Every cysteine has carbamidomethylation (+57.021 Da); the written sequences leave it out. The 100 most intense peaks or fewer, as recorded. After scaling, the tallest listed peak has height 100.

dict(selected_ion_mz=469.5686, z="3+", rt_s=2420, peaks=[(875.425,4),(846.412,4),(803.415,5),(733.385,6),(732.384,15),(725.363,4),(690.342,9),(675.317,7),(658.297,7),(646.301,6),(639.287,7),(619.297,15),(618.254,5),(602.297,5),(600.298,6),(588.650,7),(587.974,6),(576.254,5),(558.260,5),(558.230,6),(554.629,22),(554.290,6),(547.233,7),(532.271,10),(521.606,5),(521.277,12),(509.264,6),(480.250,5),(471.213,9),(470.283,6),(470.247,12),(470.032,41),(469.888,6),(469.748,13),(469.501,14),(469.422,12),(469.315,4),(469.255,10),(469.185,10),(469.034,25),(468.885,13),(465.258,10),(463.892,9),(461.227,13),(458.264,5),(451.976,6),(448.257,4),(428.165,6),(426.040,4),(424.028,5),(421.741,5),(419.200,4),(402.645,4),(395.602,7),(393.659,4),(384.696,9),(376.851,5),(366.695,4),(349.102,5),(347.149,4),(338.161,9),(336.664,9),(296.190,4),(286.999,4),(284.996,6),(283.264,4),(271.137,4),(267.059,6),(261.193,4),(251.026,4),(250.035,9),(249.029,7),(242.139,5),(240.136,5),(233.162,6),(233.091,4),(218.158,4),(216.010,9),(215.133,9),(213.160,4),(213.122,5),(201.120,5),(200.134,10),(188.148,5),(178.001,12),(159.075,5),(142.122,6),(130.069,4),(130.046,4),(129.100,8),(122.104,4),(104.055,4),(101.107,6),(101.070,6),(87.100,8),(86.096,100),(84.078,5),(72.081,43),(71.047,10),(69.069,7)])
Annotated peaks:
461.23,y4
532.27,y5
619.30,y6
732.38,y7
366.70,y7^2+
576.25,b7
675.32,b8
875.43,b10
130.07,y2-17^2+
602.30,y12-18^2+
558.23,b7-18
101.07,a2
463.89,precursor-17^3+
72.08,Imm-V
86.10,Imm-L/I
101.11,Imm-K
104.06,Imm-M
87.10,Imm-L/I M+1
733.39,y7 M+1
Top hit: AGGTMTGVLSAANEK (confidence 0.90)
Modified residues: none
Mass error: -2.2 ppm
Cleavages seen: 5 of 14
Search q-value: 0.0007
Neutral mass: 1405.684 Da
Residues whose order the peaks leave open: A1-G7, A12-K15

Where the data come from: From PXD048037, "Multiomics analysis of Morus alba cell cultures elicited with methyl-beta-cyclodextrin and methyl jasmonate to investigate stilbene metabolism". The sample material stems from Morus alba. Digestion: trypsin. The instrument was 6550 iFunnel Q-TOF LC/MS, and the fragmentation method was CID.